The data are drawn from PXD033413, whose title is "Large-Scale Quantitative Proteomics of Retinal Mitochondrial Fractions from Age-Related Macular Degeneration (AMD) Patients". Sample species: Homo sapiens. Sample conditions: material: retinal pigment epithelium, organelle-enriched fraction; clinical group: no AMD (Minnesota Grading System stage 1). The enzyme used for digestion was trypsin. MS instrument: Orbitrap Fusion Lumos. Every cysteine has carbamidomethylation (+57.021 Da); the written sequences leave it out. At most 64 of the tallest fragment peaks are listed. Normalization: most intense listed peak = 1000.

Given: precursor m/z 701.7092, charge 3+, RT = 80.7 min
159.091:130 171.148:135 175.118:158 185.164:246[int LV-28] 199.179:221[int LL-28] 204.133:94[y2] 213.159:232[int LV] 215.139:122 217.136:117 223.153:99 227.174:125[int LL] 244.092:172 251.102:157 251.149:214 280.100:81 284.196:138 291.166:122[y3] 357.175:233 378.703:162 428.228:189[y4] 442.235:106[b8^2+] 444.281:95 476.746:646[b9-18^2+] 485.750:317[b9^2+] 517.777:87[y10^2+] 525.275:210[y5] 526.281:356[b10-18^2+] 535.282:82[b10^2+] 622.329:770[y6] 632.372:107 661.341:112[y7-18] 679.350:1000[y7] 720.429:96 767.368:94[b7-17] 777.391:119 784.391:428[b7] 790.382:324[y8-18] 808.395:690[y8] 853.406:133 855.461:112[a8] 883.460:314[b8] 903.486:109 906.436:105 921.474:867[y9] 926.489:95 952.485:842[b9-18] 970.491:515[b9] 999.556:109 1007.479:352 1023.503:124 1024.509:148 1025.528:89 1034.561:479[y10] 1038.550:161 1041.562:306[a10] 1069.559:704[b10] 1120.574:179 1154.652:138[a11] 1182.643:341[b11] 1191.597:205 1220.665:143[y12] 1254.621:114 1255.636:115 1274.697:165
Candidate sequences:
- NSDRTPLVSVLLEGPPHSGK | near certain, 99%
Modified residues: none | Chemical formula: C91H151N27O30 | Monoisotopic mass: 2102.1120 Da | Mass error: -3.0 ppm | Bonds covered: 12 of 19 | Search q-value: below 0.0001 | Source protein: Vesicle-fusing ATPase (NSF, P46459) | Protein positions: 530-549 | Organism: Homo sapiens | Precursor neutral mass: 2102.106 Da | Order taken from the database: N1-L7, G19-K20